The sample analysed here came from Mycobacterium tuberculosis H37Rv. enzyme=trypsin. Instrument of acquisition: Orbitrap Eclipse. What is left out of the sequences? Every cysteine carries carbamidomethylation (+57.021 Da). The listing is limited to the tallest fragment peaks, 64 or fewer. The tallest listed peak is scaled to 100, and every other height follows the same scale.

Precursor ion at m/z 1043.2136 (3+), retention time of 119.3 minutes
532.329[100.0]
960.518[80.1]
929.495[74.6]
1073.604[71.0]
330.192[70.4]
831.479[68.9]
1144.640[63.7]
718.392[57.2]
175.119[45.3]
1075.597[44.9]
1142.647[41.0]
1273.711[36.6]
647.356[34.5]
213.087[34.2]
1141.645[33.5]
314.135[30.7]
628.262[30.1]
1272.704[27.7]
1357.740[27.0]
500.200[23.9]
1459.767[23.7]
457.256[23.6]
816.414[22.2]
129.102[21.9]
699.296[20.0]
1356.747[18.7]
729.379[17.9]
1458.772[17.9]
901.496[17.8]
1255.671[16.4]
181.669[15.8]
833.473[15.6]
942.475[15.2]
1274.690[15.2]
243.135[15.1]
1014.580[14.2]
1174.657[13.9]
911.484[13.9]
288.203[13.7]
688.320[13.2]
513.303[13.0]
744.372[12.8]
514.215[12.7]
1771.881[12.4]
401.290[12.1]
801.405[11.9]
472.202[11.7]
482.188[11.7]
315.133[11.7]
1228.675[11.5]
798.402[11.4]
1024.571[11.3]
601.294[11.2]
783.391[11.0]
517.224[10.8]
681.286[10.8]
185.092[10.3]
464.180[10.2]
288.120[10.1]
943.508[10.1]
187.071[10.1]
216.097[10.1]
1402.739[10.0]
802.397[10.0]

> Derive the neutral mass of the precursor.
Neutral mass = 3 × (m/z − 1.00728) = 3126.619 Da.

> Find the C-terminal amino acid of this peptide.
The residue is arginine (R).

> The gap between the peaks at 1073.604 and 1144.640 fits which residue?
Taking the difference yields 71.036, in agreement with alanine (A), residue mass 71.037.

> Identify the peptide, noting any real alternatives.
KLGVDTDSLLVSQPDTGEQALEIADMLIR, probability 99%

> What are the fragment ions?
175.119 [y1], 288.203 [y2], 401.290 [y3], 532.329 [y4], 647.356 [y5], 718.392 [y6], 831.479 [y7], 960.518 [y8], 1073.604 [y9], 1144.640 [y10], 1272.704 [y11], 1458.772 [y13], 1771.881 [y16], 513.303 [b5], 729.379 [b7], 816.414 [b8], 929.495 [b9], 1141.645 [b11], 1228.675 [b12], 1356.747 [b13], 1255.671 [y11-NH3], 798.402 [b8-H2O], 911.484 [b9-H2O], 1024.571 [b10-H2O], 901.496 [a9], 185.092 [internal PD-CO], 187.071 [internal GE], 213.087 [internal PD], 216.097 [internal SQ], 243.135 [internal LE], 288.120 [internal TGE], 314.135 [internal PDT], 315.133 [internal GEQ], 500.200 [internal PDTGE], 628.262 [internal PDTGEQ], 1142.647 [b11 M+1], 1273.711 [y11 M+1], 1357.740 [b13 M+1], 1459.767 [y13 M+1]

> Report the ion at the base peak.
The peak at m/z 532.329 comes from y4, that is, the last 4 residues (MLIR), charge 1+.

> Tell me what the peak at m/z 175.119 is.
The peak at m/z 175.119 is the ion y1, which here means the last residue (R), charge 1+.